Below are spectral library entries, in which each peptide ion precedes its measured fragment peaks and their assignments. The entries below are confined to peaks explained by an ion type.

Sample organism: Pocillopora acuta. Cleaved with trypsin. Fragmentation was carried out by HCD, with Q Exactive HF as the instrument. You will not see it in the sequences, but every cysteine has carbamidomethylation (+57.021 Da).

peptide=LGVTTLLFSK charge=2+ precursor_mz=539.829
84.081|0.10 immonium K-NH3
86.097|1.00 immonium L/I
120.081|0.29 immonium F
129.102|0.18 y1-H2O
130.087|0.05 y1-NH3
143.118|0.05 a2
147.113|0.09 y1
171.113|0.12 b2
173.128|0.04 int VT-CO
197.128|0.04 int TL-H2O
199.180|0.06 int LL-CO
201.124|0.08 int VT
215.139|0.06 int TL
227.175|0.07 int LL
233.165|0.07 int LF-CO
234.145|0.09 y2
261.159|0.06 int LF
270.181|0.03 b3
381.215|0.15 y3
494.299|0.06 y4
607.385|0.05 y5
708.434|0.10 y6
809.477|0.19 y7
908.547|0.04 y8
965.567|0.11 y9
How sure: confident

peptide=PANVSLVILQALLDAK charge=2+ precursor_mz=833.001
129.102|0.38 y1-H2O
130.086|0.09 y1-NH3
141.102|0.21 a2
147.113|0.16 y1
169.097|0.29 b2
185.165|0.10 int LV-CO
186.123|0.16 int NV-CO
200.139|0.08 y2-H2O
201.123|0.18 y2-NH3
213.160|0.07 int LV
214.119|0.08 int NV
218.150|0.16 y2
229.119|0.07 int LD
242.150|0.08 int LQ
283.140|1.00 b3
333.178|0.11 y3
354.214|0.38 a4
382.208|0.35 b4
426.271|0.09 int ILQA
446.264|0.15 y4
451.233|0.08 b5-H2O
469.242|0.17 b5
559.352|0.13 y5
564.316|0.22 b6-H2O
565.302|0.09 b6-NH3
582.327|0.11 b6
630.386|0.17 y6
664.365|0.08 b7-NH3
681.398|0.15 b7
741.411|0.10 y7-NH3
758.443|0.12 y7
871.533|0.26 y8
984.610|0.42 y9
1083.678|0.41 y10
1196.770|0.18 y11
1283.797|0.51 y12
1496.896|0.10 y14
How sure: confident

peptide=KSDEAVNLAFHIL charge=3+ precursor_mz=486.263
102.055|0.15 immonium E
110.072|0.58 immonium H
120.081|0.90 immonium F
132.102|0.12 y1
227.175|0.13 y2-H2O
356.171|0.63 int AFH
382.242|0.28 y3
398.218|0.35 int FHI
403.146|0.12 int SDEA
460.201|0.16 b4
469.256|0.37 int LAFH
503.245|0.12 a5
513.231|0.18 b5-H2O
529.316|0.32 y4
531.241|1.00 b5
600.348|0.35 y5
630.310|0.38 b6
713.437|0.13 y6
727.325|0.18 b7-NH3
744.348|0.39 b7
How sure: confident